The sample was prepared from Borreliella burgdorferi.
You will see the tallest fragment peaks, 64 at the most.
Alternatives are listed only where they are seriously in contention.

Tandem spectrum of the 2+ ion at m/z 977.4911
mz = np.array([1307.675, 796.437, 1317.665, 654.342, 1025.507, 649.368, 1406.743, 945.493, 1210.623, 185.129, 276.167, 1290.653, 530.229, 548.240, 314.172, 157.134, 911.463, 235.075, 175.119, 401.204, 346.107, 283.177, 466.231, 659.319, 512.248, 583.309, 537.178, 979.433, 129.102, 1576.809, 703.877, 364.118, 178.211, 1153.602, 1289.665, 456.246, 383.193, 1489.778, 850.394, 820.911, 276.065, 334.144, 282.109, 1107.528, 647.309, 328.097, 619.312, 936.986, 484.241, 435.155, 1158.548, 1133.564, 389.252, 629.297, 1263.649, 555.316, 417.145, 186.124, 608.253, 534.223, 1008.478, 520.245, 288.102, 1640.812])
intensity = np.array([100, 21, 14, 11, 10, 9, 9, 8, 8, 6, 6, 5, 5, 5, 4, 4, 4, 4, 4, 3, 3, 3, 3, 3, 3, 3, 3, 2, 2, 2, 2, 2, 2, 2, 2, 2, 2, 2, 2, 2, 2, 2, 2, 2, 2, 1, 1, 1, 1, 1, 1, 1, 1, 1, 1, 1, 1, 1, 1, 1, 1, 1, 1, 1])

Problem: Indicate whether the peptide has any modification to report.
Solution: Yes. To be listed: oxidation on M5.

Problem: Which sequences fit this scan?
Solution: ALESM[+15.9949]VPGKNDFPYTIR 0.99

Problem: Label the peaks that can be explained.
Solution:
157.134: a2
175.119: y1
185.129: b2
186.124: internal GK
235.075: internal SM[+15.9949]
283.177: internal PGK
314.172: b3
334.144: internal SM[+15.9949]V
346.107: internal ESM[+15.9949]-H2O
364.118: internal ESM[+15.9949]
383.193: b4-H2O
389.252: y3
401.204: b4
484.241: b5-CH4SO
512.248: internal PGKND
520.245: a5
530.229: b5-H2O
548.240: b5
583.309: b6-CH4SO
619.312: a6
629.297: b6-H2O
647.309: b6
649.368: y5
654.342: y11²⁺
659.319: internal PGKNDF
703.877: y12²⁺
796.437: y6
820.911: y14²⁺
911.463: y7
945.493: p-CH4SO²⁺
1008.478: y8-NH3
1025.507: y8
1153.602: y9
1158.548: b11
1210.623: y10
1289.665: y11-H2O
1290.653: y11-NH3
1307.675: y11
1406.743: y12
1489.778: y13-CH4SO
1576.809: y14-CH4SO
1640.812: y14

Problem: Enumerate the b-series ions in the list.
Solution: b2, b3, b4, b5, b6 and b11.

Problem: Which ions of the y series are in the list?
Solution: y1, y3, y5, y6, y7, y8, y9, y10, y11, y12 and y14.

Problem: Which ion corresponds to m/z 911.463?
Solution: m/z 911.463 is due to y7, that is, the last 7 residues (DFPYTIR), charge 1+.

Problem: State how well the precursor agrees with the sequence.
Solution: The calculated m/z equals 977.4906; accordingly, the error equals +0.5 ppm.